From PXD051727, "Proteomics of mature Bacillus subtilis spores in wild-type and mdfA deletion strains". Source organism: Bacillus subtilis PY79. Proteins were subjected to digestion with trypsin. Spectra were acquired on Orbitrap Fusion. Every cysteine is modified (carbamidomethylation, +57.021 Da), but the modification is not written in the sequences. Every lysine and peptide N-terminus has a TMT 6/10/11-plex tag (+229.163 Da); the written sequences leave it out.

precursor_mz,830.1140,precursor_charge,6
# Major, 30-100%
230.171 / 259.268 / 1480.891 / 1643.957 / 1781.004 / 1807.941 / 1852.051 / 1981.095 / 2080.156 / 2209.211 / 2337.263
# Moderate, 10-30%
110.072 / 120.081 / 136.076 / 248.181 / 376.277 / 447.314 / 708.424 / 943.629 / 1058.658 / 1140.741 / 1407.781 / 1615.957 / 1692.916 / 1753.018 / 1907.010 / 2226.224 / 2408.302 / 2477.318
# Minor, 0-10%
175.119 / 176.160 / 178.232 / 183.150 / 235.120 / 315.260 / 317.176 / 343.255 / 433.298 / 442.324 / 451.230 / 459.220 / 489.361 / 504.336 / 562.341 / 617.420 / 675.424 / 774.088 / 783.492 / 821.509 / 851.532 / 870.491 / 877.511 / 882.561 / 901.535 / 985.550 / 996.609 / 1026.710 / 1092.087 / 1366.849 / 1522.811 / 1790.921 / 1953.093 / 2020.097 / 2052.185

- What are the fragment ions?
  175.12 = y1+, 943.63 = y6+, 1058.66 = y7+, 1407.78 = y10+, 1522.81 = y11+, 1692.92 = y13+, 1807.94 = y14+, 1907.01 = y15+, 2020.10 = y16+, 343.26 = b1+, 442.32 = b2+, 1026.71 = b5+, 1366.85 = b8+, 1480.89 = b9+, 1643.96 = b10+, 1781.00 = b11+, 1852.05 = b12+, 1981.10 = b13+, 2080.16 = b14+, 2209.21 = b15+, 2337.26 = b16+, 2408.30 = b17+, 1790.92 = y14-NH3+, 2477.32 = b18-H2O+, 315.26 = a1+, 1615.96 = a10+, 1753.02 = a11+, 1953.09 = a13+, 110.07 = imm(H), 120.08 = imm(F), 136.08 = imm(Y), 230.17 = cleaved tag

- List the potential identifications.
  LVLNKNPENYHAEVEQASFGTGVLVDGLDFSDDKLLQGR (confident)

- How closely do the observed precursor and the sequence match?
  Calculated m/z: 830.1129; error: +1.4 ppm.

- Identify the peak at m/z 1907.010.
  The signal at m/z 1907.010 corresponds to y15+, namely the last 15 residues (VDGLDFSDDKLLQGR), charge 1+.

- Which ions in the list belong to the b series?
  b1, b2, b5, b8, b9, b10, b11, b12, b13, b14, b15, b16 and b17.

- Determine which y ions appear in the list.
  y1, y6, y7, y10, y11, y13, y14, y15 and y16.